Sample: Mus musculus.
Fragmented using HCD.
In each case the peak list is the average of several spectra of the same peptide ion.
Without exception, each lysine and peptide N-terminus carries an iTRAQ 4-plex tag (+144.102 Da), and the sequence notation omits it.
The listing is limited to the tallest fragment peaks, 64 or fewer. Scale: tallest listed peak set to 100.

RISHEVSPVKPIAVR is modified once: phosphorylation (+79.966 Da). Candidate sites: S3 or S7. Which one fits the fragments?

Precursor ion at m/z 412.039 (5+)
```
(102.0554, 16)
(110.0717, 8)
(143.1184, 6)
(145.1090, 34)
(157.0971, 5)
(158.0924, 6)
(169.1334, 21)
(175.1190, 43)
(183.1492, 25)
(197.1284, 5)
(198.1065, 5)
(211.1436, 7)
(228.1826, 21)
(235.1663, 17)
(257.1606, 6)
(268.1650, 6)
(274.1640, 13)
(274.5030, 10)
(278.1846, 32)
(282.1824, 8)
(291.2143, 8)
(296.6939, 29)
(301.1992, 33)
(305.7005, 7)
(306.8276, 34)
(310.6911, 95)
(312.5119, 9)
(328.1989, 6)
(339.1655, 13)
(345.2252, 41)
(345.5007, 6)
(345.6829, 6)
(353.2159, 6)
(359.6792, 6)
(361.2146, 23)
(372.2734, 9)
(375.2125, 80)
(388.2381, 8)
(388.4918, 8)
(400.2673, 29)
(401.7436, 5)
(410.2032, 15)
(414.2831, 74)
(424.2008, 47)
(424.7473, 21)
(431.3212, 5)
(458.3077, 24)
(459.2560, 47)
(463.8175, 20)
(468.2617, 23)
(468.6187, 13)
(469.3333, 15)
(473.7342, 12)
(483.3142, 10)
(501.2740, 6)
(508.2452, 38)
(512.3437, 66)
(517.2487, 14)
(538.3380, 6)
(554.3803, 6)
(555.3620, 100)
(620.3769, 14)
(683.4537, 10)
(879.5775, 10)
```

The modification is located at S3, i.e. RIS(ph)HEVSPVKPIAVR. Judged by b4²⁺ at 359.6792, b5²⁺ at 424.2008 and b6²⁺ at 473.7342, the fit is to S3 and not to S7.

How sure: 99%
Ion assignments: 175.1190 y1 | 345.2252 y3 | 458.3077 y4 | 555.3620 y5 | 278.1846 y5²⁺ | 463.8175 y7²⁺ | 512.3437 y8²⁺ | 359.6792 b4²⁺ | 424.2008 b5²⁺ | 473.7342 b6²⁺ | 517.2487 b7²⁺ | 501.2740 b10³⁺ | 158.0924 y1-NH3 | 257.1606 y2-NH3 | 328.1989 y3-NH3 | 538.3380 y5-NH3 | 483.3142 b3-H3PO4 | 620.3769 b4-H3PO4 | 310.6911 b4-H3PO4²⁺ | 375.2125 b5-H3PO4²⁺ | 424.7473 b6-H3PO4²⁺ | 468.2617 b7-H3PO4²⁺ | 508.2452 b7-H2O²⁺ | 169.1334 int(PV-CO) | 183.1492 int(PI-CO) | 197.1284 int(PV) | 211.1436 int(PI) | 282.1824 int(PIA) | 372.2734 int(VK) | 554.3803 int(KPIA) | 102.0554 immonium E | 110.0717 immonium H | 145.1090 whole tag